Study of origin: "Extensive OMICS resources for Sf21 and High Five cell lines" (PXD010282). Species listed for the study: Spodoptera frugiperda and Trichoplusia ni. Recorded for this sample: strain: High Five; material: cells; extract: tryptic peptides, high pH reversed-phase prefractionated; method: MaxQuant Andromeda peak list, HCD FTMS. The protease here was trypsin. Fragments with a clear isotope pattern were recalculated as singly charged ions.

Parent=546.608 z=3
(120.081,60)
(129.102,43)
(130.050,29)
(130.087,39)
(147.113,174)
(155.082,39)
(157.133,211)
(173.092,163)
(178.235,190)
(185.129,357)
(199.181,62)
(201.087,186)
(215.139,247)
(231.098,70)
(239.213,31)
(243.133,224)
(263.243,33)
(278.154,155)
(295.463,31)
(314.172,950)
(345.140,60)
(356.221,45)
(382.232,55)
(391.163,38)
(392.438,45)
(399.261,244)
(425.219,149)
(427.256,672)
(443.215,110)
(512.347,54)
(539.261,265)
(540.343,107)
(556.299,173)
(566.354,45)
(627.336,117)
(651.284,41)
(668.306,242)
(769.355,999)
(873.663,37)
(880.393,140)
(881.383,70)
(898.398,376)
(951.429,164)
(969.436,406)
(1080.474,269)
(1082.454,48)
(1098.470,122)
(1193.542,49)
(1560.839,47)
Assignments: 147.113 y(1), 278.154 y(2), 425.219 y(3), 539.261 y(4), 668.306 y(5), 769.355 y(6), 898.398 y(7), 969.436 y(8), 1098.470 y(9), 185.129 b(2), 314.172 b(3), 427.256 b(4), 540.343 b(5), 129.102 y(1)-H2O, 130.087 y(1)-NH3, 651.284 y(5)-NH3, 880.393 y(7)-H2O, 951.429 y(8)-H2O, 1080.474 y(9)-H2O, 1193.542 y(10)-H2O, 157.133 a(2), 399.261 a(4), 512.347 a(5), 173.092 int AE-CO, 201.087 int AE, 215.139 int EI-CO, 231.098 int ET, 243.133 int EI, 345.140 int TEN, 356.221 int EII, 391.163 int ENF, 443.215 int IEAE, 120.081 immonium F
Peptide: IAEIIEAETENFMK
ID confidence: secure
Modified residues: none
Formula: C72H116N16O25S
Theoretical neutral mass: 1636.8018 Da
Explained intensity: 88%
Bonds covered: 12 of 13
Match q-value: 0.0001
Measured neutral mass: 1636.802 Da
Order not fixed by the main ion series: I1-A2